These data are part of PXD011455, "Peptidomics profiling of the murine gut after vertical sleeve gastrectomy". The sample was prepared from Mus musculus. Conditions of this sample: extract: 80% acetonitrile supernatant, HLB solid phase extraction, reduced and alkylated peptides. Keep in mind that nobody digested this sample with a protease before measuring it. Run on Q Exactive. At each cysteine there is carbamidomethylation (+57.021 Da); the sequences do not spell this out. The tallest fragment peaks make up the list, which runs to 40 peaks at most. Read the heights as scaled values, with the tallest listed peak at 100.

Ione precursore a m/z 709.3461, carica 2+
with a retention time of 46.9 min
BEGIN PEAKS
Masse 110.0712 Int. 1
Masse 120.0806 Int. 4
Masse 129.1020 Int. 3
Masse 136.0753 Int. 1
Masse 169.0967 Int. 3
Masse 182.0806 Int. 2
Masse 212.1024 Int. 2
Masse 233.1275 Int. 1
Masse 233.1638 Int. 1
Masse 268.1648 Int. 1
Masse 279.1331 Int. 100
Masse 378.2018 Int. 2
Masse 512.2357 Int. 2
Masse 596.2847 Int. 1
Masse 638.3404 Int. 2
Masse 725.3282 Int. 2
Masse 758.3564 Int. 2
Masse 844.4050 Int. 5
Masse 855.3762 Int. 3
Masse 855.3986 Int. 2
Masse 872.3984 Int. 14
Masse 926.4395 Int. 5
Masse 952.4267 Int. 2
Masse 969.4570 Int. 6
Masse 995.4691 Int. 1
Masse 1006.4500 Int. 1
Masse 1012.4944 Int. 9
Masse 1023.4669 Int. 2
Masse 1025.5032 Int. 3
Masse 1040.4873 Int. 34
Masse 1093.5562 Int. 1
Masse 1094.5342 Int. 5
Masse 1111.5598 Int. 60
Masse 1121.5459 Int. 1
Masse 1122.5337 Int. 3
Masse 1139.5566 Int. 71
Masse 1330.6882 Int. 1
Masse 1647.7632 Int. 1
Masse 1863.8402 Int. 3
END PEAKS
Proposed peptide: NPNNREFPAVPY, probability 99%
Modified residues: none | Molecular formula: C64H92N18O19 | Calculated mass: 1416.6786 Da | Error: -0.7 ppm | Explained intensity: 91% | Cleavages seen: 8 of 11 | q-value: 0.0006 | Order not fixed by the main ion series: N1-P2, N3-R5
Ion assignments: 120.0806 = imm(F) | 136.0753 = imm(Y) | 169.0967 = int. PA | 182.0806 = y1+ | 212.1024 = b2+ | 268.1648 = int. PAV | 279.1331 = y2+ | 378.2018 = y3+ | 512.2357 = b9-NH3++ | 596.2847 = b5+ | 725.3282 = b6+ | 758.3564 = int. PNNREF | 844.4050 = a7+ | 855.3762 = b7-NH3+ | 872.3984 = b7+ | 952.4267 = b8-NH3+ | 969.4570 = b8+ | 1012.4944 = a9+ | 1023.4669 = b9-NH3+ | 1040.4873 = b9+ | 1111.5598 = a10+ | 1121.5459 = b10-H2O+ | 1122.5337 = b10-NH3+ | 1139.5566 = b10+